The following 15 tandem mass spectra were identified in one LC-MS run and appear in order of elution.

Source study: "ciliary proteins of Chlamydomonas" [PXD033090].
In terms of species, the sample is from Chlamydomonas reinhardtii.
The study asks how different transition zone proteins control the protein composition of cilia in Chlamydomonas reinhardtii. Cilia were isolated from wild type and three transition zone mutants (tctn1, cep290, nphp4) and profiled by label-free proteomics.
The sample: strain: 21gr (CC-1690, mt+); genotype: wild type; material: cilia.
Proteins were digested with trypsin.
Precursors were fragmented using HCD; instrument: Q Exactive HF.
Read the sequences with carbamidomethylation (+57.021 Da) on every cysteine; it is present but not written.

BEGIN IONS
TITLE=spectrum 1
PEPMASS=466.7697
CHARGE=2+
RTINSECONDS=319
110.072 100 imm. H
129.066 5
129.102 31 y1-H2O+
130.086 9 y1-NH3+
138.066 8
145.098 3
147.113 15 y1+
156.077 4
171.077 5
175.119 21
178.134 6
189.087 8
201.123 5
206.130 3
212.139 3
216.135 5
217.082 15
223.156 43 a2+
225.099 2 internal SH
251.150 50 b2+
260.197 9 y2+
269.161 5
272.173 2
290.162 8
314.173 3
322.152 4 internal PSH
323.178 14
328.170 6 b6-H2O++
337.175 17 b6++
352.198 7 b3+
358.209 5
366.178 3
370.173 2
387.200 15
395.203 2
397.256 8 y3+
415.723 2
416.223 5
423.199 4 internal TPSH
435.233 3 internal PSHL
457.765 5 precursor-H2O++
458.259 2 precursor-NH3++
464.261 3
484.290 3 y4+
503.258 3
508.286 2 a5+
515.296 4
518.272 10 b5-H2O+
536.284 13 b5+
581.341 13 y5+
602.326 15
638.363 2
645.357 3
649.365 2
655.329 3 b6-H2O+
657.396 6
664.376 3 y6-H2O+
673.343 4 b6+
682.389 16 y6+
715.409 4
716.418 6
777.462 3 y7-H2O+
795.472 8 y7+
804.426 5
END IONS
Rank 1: HLTPSHLK
Confidence: 99%
Calculated monoisotopic mass: 931.5240 Da
Probable co-eluting peptide: TDLSKPDR (2+), giving 175.119 = y1+, 217.082 = b2+, 387.200 = y3+, 515.296 = y4+, 602.326 = y5+, 715.409 = y6+

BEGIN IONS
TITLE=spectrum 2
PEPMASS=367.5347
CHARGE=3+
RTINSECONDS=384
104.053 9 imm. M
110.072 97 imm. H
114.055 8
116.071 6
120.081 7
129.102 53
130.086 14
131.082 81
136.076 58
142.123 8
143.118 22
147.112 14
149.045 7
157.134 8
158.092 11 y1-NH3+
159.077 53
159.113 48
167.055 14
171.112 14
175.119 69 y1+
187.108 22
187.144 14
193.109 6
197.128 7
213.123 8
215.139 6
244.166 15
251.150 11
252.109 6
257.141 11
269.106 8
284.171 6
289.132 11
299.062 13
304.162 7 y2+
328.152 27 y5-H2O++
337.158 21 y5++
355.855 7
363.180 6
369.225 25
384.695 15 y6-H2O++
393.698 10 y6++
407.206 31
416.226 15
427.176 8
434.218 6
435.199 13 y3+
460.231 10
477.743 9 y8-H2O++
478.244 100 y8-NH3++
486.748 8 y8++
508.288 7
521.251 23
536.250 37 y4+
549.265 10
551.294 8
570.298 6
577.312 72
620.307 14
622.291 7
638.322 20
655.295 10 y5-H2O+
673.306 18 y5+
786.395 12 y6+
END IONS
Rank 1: KSVLHTMER
Confidence: 99%
Calculated monoisotopic mass: 1099.5808 Da

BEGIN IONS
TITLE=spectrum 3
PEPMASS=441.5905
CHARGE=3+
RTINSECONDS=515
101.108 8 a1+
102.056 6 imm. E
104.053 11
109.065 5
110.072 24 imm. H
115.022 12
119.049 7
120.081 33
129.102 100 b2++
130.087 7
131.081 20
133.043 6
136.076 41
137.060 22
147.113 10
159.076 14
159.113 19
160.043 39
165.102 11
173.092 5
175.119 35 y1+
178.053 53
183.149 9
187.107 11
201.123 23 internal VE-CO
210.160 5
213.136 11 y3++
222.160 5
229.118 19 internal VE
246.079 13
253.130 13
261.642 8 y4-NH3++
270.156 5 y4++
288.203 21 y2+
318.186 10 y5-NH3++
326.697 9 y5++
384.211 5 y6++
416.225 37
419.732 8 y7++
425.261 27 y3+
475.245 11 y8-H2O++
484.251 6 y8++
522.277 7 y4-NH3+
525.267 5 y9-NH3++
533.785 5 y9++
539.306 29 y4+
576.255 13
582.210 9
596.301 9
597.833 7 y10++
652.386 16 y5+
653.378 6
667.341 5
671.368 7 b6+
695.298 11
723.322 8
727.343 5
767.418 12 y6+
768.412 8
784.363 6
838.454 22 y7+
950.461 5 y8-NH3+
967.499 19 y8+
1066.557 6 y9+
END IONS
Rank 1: KKVEADLNHLR
Confidence: 99%
Calculated monoisotopic mass: 1321.7466 Da

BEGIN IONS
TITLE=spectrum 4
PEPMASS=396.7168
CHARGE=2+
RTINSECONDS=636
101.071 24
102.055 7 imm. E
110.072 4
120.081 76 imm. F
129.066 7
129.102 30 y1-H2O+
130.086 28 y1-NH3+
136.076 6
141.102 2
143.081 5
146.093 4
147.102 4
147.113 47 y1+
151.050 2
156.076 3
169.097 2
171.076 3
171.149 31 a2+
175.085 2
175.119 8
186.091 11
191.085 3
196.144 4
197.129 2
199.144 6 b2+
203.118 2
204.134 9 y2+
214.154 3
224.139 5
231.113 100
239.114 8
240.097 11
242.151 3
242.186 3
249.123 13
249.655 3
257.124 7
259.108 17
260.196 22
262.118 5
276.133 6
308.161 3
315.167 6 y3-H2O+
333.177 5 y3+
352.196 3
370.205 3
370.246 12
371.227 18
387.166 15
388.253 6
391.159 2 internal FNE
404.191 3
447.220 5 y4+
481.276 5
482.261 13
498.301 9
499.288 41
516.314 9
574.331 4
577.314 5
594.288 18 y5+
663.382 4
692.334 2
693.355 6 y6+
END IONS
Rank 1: VVFNEGK
Confidence: 99%
Calculated monoisotopic mass: 791.4178 Da

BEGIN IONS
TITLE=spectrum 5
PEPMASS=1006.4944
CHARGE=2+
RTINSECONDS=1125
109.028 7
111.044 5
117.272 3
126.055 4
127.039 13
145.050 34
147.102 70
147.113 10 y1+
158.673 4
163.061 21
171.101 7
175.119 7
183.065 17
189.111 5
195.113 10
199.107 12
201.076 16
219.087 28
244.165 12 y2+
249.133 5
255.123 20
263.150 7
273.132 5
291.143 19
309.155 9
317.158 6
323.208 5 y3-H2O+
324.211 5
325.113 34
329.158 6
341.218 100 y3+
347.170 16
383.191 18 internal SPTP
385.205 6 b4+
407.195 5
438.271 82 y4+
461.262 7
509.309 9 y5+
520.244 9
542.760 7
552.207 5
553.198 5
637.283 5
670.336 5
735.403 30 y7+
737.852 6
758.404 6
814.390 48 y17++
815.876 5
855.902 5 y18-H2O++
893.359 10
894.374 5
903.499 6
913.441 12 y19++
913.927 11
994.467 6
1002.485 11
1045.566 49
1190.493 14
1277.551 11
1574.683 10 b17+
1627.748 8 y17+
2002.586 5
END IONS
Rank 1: VSPTPGPSSAHGSDPEAPPPK
Confidence: 90%
Calculated monoisotopic mass: 2010.9647 Da

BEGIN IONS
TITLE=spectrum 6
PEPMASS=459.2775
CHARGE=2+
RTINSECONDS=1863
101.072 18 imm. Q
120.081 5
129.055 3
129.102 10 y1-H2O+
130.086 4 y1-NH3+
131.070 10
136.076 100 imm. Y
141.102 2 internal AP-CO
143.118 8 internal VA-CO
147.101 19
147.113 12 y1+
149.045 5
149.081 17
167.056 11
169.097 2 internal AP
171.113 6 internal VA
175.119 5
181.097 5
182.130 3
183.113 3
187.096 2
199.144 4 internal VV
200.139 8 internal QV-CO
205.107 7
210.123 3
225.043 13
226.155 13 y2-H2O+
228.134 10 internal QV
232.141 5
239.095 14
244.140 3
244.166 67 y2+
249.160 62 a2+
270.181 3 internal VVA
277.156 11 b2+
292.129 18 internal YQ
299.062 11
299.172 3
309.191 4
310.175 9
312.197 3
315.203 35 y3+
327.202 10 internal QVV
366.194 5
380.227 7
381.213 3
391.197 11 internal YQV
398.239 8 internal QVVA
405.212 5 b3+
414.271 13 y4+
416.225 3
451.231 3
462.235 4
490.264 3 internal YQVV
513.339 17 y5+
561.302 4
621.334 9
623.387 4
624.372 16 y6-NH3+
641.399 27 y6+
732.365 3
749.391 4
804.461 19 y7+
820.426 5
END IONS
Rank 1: IYQVVAPK
Confidence: 99%
Calculated monoisotopic mass: 916.5382 Da

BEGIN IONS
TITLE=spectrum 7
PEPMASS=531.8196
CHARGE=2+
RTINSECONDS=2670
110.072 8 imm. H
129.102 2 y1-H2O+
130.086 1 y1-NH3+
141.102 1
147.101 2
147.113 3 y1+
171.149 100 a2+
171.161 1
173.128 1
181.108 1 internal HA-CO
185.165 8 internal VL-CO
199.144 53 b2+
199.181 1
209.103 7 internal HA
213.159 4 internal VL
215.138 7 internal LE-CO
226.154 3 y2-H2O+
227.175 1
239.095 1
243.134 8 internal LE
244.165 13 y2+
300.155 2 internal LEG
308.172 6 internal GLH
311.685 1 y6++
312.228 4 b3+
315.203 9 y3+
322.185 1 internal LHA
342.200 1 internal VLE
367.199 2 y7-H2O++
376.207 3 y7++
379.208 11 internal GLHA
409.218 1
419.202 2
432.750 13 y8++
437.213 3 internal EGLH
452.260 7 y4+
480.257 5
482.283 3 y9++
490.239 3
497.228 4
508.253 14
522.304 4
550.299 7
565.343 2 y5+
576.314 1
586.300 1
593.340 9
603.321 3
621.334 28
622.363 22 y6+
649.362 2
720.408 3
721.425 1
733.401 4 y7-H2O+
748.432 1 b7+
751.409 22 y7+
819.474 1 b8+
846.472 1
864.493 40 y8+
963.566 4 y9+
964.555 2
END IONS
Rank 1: VVLEGLHAPK
Confidence: 99%
Calculated monoisotopic mass: 1061.6233 Da

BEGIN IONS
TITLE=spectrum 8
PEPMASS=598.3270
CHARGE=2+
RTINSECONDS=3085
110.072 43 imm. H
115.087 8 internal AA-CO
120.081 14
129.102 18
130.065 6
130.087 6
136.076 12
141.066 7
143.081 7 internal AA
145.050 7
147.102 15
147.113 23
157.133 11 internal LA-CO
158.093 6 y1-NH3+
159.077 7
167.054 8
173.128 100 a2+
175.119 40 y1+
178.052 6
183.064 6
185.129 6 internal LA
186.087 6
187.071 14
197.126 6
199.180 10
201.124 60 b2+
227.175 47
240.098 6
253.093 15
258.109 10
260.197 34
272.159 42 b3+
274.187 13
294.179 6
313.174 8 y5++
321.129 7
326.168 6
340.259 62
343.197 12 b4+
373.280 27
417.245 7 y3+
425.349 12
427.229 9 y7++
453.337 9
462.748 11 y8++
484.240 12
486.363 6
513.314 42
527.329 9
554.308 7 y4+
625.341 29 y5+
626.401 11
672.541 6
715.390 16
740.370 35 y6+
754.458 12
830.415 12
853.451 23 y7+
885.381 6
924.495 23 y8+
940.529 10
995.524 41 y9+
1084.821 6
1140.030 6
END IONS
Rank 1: SLAAIDAHLER
Confidence: 99%
Calculated monoisotopic mass: 1194.6357 Da
Probable co-eluting peptide: ADAGEQLPQLR (2+), giving 187.071 = b2+, 258.109 = b3+, 513.314 = y4+, 626.401 = y5+, 754.458 = y6+

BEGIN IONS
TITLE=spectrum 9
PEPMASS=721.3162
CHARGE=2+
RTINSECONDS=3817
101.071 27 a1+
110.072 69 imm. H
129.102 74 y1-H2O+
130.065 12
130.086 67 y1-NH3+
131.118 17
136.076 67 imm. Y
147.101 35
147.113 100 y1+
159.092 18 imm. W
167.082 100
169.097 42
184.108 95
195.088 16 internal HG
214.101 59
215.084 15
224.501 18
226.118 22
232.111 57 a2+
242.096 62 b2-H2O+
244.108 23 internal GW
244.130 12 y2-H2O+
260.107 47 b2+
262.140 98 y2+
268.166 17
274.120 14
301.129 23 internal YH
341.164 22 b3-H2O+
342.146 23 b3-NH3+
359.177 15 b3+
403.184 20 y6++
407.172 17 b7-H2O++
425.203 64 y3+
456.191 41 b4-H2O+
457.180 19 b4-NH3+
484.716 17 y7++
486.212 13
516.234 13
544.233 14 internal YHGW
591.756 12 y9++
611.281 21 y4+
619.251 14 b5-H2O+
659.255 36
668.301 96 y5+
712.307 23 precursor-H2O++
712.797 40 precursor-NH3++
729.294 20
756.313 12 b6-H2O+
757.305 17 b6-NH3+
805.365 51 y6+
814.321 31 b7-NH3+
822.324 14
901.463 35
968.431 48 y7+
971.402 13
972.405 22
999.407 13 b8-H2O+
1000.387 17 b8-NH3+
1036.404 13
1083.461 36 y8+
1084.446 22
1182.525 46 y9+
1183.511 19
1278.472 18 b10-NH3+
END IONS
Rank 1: QMVDYHGWYDK
Confidence: 99%
Calculated monoisotopic mass: 1440.6132 Da

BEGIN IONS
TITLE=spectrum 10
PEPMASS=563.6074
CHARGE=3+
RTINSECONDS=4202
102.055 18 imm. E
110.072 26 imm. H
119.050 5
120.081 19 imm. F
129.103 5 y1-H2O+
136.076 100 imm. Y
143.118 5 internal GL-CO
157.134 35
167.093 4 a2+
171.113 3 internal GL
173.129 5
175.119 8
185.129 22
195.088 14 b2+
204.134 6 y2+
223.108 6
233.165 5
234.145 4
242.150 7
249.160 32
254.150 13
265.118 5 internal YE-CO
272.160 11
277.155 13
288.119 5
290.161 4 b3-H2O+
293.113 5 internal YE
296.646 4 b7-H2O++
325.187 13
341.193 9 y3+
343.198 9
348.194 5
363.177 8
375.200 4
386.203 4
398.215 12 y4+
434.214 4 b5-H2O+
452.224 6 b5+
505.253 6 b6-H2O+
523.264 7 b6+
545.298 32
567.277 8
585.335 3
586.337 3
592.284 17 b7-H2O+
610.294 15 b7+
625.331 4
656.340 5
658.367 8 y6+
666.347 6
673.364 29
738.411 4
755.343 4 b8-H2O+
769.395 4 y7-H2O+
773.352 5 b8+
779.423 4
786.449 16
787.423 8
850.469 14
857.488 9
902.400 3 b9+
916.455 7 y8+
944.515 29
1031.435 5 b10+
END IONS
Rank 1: HGLGSASYEELFGHGK
Confidence: 99%
Calculated monoisotopic mass: 1687.7954 Da

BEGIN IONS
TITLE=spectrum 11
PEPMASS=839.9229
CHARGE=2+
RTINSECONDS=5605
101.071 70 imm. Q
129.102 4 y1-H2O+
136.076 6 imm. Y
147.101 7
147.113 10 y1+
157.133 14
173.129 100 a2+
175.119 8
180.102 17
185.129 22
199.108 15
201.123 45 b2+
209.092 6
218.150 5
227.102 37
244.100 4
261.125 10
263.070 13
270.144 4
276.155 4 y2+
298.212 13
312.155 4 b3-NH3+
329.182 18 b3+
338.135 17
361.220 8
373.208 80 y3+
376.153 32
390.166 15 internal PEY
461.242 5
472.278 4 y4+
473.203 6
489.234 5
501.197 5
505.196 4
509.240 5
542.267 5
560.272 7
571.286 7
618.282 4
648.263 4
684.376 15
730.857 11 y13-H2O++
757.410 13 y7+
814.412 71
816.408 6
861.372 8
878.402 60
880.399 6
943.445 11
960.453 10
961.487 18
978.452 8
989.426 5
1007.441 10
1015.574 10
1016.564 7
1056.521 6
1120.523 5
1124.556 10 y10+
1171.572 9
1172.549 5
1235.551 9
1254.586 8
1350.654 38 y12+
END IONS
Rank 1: SIQPEYFGPSTVPEK
Confidence: 99%
Calculated monoisotopic mass: 1677.8250 Da
Probable co-eluting peptide: AILM(ox)DLEPGTM(ox)DSVR (2+), giving 175.119 = y1+, 185.129 = b2+, 298.212 = b3+, 361.220 = y3+, 560.272 = b5+, 878.402 = y8+, 1007.441 = y9+, 1235.551 = y11+

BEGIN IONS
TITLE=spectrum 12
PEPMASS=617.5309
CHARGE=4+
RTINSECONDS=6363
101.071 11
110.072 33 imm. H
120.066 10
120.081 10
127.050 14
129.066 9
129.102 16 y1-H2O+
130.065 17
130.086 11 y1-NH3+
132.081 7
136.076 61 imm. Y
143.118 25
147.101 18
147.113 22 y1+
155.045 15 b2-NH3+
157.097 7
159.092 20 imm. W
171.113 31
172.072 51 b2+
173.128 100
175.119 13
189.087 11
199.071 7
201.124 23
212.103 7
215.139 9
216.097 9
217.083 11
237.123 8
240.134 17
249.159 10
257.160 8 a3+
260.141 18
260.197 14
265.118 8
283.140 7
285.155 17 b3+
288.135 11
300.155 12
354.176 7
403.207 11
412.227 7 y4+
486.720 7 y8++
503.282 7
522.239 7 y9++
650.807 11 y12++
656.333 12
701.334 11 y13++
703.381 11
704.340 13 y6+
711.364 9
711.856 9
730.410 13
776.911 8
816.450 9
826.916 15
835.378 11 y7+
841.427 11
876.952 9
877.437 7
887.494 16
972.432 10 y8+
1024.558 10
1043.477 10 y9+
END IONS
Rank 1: GNLYTWDTDTGTVAHMYEAGHK
Confidence: 90%
Calculated monoisotopic mass: 2466.0910 Da

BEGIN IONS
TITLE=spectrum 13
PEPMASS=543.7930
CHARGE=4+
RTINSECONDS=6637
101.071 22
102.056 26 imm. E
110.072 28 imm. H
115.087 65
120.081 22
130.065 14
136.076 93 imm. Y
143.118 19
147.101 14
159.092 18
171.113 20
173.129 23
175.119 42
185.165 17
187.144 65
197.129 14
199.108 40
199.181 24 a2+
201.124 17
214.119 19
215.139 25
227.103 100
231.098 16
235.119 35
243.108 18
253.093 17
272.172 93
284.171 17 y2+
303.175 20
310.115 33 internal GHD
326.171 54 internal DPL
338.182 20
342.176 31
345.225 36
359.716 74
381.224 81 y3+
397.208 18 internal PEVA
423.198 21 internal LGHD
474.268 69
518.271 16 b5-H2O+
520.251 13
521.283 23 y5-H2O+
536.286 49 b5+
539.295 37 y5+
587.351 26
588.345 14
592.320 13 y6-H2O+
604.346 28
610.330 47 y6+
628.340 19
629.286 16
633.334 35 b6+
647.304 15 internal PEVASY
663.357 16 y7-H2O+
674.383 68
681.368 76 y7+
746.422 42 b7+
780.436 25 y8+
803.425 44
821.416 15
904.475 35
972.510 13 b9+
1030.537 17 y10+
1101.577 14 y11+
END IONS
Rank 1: LLGHDPLPEVASYVAAGTPHK
Confidence: 99%
Calculated monoisotopic mass: 2171.1375 Da

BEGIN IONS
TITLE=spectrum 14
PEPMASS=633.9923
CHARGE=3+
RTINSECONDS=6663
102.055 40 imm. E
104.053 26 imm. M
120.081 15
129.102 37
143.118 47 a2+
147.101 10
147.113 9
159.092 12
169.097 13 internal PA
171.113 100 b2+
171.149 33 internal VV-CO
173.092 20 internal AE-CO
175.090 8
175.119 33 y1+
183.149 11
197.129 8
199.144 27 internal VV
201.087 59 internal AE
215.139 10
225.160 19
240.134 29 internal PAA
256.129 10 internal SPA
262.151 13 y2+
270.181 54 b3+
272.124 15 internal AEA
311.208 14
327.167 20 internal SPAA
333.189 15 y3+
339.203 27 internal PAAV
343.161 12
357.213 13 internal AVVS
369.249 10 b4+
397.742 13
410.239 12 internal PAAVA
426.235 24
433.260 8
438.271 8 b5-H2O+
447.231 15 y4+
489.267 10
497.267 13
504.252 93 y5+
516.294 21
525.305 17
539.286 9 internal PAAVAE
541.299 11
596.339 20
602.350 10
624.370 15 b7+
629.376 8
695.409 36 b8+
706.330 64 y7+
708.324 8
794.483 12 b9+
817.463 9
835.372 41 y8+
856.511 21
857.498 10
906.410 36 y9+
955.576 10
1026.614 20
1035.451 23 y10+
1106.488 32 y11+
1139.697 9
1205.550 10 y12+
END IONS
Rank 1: VAVVSPAAVAEAEAMGNASR
Confidence: 99%
Calculated monoisotopic mass: 1898.9520 Da
Probable co-eluting peptide: KLAVNLIPFPR (2+), giving 516.294 = y4+, 629.376 = y5+, 955.576 = y8+, 1026.614 = y9+, 1139.697 = y10+

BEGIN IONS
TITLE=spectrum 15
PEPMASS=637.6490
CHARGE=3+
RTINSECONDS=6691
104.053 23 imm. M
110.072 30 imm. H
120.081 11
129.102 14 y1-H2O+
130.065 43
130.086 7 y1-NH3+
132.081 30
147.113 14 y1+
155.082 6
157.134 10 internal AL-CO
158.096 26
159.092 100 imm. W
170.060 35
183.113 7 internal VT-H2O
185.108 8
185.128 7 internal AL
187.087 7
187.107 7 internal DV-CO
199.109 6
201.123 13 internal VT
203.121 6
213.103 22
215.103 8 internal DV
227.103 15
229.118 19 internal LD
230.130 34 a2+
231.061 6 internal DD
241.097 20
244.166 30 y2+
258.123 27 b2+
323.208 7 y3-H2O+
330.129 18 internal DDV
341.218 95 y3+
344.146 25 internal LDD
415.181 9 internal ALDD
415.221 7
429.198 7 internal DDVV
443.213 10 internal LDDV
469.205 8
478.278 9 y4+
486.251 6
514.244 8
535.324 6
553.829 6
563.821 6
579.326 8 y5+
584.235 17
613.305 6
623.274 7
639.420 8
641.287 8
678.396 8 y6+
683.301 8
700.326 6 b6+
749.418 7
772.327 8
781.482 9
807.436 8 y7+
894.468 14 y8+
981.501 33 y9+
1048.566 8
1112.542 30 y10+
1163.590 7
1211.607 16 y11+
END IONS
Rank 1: WALDDVVMSSEVTHPPK
Confidence: 99%
Calculated monoisotopic mass: 1909.9244 Da